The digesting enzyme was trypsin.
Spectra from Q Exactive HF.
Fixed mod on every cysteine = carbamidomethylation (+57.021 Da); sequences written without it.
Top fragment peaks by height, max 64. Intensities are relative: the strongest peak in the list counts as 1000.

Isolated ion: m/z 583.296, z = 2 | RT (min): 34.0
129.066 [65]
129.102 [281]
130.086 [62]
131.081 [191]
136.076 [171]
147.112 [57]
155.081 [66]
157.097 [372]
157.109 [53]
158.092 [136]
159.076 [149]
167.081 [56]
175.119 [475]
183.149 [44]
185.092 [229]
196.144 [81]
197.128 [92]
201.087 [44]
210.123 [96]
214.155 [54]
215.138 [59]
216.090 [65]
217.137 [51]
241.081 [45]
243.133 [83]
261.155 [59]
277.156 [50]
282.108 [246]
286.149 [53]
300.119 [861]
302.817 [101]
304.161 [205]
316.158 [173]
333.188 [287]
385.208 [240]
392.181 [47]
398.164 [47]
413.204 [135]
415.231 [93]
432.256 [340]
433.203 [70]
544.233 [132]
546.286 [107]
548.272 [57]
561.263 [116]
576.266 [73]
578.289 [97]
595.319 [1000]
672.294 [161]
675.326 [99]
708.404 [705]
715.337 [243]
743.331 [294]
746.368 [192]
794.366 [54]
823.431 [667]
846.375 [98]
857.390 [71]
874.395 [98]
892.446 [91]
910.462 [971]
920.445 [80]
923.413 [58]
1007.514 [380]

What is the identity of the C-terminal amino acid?
Arginine (R)

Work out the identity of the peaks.
175.12 is y1 +R | 333.19 is y3 +GT | 432.26 is y4 +V | 595.32 is y5 +Y | 708.40 is y6 +I | 823.43 is y7 +D | 910.46 is y8 +S | 1007.51 is y9 +P | 159.08 is b2 +GT | 157.11 is y1-H2O | 158.09 is y1-NH3 | 316.16 is y3-NH3 | 415.23 is y4-NH3 | 578.29 is y5-NH3 | 892.45 is y8-H2O | 131.08 is a2 | 129.10 is int. VG-CO | 157.10 is int. VG | 167.08 is int. PS-H2O | 185.09 is int. PS | 277.16 is int. IY | 282.11 is int. PSD-H2O | 300.12 is int. PSD | 392.18 is int. DIY | 413.20 is int. PSDI | 576.27 is int. PSDIY | 136.08 is Imm-Y

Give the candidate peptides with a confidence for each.
#1 GTPSDIYVGTR (99%)
Probably co-isolated: REEEQAMQAEIEER, 3+, precursor 583.27. Ions: 286.15 is b2 | 304.16 is y2 | 433.20 is y3 | 544.23 is b4 | 546.29 is y4 | 672.29 is b5 | 675.33 is y5 | 743.33 is b6 | 746.37 is y6